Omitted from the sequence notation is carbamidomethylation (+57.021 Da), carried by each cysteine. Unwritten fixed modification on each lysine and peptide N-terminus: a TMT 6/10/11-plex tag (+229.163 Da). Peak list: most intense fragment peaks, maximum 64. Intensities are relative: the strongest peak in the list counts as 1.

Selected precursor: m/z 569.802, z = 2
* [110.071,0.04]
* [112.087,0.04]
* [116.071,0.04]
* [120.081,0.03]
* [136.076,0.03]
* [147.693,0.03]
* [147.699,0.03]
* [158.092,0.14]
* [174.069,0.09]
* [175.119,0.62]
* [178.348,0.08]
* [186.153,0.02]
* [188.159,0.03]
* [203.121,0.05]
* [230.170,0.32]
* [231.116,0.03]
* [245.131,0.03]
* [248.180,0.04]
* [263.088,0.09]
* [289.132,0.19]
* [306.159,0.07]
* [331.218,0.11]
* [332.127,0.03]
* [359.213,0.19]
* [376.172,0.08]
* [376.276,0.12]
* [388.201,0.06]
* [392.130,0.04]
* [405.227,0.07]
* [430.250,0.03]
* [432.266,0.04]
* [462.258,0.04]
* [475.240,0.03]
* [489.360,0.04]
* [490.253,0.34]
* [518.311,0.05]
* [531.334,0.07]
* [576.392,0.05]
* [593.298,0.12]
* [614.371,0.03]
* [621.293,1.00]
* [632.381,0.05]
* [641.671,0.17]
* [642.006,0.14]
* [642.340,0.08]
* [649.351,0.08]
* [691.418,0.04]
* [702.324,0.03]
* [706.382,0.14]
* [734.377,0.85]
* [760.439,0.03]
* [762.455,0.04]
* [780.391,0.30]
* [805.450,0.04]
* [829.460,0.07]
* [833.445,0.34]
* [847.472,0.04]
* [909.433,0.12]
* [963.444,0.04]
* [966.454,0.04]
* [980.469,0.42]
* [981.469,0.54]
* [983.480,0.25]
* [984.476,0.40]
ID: EMMIVMR (secure, 99%)
Calculated mass: 1137.5911 Da
Measured neutral mass: 1137.589 Da
Fragment assignments: R-NH3 immonium (112.087), y1-NH3 (158.092), y1 (175.119), internal VM-CO (203.121), whole tag (230.170), internal VM (231.116), internal MI (245.131), internal MM (263.088), y2-NH3 (289.132), y2 (306.159), a1 (331.218), b1 (359.213), internal MMI (376.172), y3-NH3 (388.201), y3 (405.227), a2 (462.258), internal MMIV (475.240), b2 (490.253), y4 (518.311), a3 (593.298), b3 (621.293), y5 (649.351), a4 (706.382), b4 (734.377), y6 (780.391), a5 (805.450), b5 (833.445)

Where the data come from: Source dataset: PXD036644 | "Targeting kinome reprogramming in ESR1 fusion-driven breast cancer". Organisms in this study: Homo sapiens and Mus musculus. The sample: material: patient-derived xenograft tumor; clinical group: ER-positive breast cancer; fraction: 05. Digested with trypsin. Data were collected with HCD fragmentation on LTQ Orbitrap.